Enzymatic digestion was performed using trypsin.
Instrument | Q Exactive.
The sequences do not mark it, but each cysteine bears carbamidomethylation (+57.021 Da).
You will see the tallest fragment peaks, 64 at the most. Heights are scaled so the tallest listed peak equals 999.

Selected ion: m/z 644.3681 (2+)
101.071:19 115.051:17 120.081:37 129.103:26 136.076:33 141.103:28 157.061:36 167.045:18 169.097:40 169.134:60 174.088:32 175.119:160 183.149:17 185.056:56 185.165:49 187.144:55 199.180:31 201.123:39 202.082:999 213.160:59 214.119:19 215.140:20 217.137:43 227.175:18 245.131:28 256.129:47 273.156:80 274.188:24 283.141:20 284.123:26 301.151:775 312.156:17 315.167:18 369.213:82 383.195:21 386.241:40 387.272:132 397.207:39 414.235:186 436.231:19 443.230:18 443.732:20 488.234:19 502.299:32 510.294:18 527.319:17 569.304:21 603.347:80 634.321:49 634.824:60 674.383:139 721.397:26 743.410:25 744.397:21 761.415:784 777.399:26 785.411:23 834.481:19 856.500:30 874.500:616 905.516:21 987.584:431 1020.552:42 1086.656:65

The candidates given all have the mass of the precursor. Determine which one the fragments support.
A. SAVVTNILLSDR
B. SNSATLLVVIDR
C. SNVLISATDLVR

Best fit: C
The counts of b and y ions that match are 2 for A, 4 for B and 14 for C.

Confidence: 0.99
What each peak is: 174.088 [a2]; 175.119 [y1]; 185.056 [b2-NH3]; 185.165 [int. VL-CO]; 199.180 [int. LI-CO]; 201.123 [int. IS]; 202.082 [b2]; 213.160 [int. VL]; 214.119 [int. NV]; 227.175 [int. LI]; 273.156 [a3]; 274.188 [y2]; 283.141 [b3-H2O]; 284.123 [b3-NH3]; 301.151 [b3]; 386.241 [a4]; 387.272 [y3]; 397.207 [b4-NH3]; 414.235 [b4]; 502.299 [y4]; 510.294 [b5-NH3]; 527.319 [b5]; 603.347 [y5]; 674.383 [y6]; 743.410 [y7-H2O]; 761.415 [y7]; 874.500 [y8]; 987.584 [y9]; 1086.656 [y10]
Further peaks fit a co-eluting peptide: APVDAIAFSLQR (2+, m/z 644.36): 169.097 [b2]; 383.195 [b4]; 721.397 [y6]; 834.481 [y7]; 905.516 [y8]; 1020.552 [y9]